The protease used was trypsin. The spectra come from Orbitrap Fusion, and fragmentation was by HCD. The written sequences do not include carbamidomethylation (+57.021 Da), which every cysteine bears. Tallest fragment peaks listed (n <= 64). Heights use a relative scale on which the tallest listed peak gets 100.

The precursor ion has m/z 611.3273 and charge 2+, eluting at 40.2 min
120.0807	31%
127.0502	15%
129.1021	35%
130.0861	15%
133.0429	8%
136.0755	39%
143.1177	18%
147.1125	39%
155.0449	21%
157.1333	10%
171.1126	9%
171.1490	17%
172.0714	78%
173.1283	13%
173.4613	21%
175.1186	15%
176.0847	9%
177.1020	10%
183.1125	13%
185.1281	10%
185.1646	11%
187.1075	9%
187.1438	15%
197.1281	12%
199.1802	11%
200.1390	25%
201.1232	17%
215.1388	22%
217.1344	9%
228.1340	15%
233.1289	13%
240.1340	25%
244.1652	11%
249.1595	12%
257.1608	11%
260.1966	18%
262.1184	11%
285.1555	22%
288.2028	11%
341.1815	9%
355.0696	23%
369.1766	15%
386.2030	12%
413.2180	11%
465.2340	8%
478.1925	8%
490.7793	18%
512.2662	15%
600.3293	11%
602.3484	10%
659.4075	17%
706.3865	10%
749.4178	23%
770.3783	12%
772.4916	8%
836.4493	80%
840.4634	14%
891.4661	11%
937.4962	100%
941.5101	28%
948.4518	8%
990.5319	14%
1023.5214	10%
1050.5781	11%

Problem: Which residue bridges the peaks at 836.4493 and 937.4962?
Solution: Between the peaks lies a gap of 101.0469, matching threonine (T), for which the residue mass is 101.0477.

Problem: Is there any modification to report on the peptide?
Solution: None to report.

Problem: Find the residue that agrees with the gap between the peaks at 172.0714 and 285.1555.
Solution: The difference is 113.0841, which corresponds to leucine or isoleucine (L/I), residue mass 113.0841.

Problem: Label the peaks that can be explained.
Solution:
147.11,y1 +K
260.20,y2 +I
602.35,y5 +NEV
749.42,y6 +F
836.45,y7 +S
937.50,y8 +T
1050.58,y9 +I
172.07,b2 +GN
285.16,b3 +I
386.20,b4 +T
129.10,y1-H2O
130.09,y1-NH3
155.04,b2-NH3
369.18,b4-NH3
257.16,a3
187.14,int(IT-CO)
197.13,int(IT-H2O)
200.14,int(NI-CO)
215.14,int(IT)
228.13,int(NI)
262.12,int(FN)
478.19,int(SFNE)
120.08,immonium F

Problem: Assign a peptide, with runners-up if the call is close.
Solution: GNITSFNEVIK
Assignment confidence: secure
Close rivals: none in contention

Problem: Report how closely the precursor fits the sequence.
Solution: Error in ppm: 0.0 (calculated m/z 611.3273).

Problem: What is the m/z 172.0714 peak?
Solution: The ion b2 accounts for m/z 172.0714: the first 2 residues (GN), charge 1+.

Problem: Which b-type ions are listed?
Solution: b2, b3 and b4.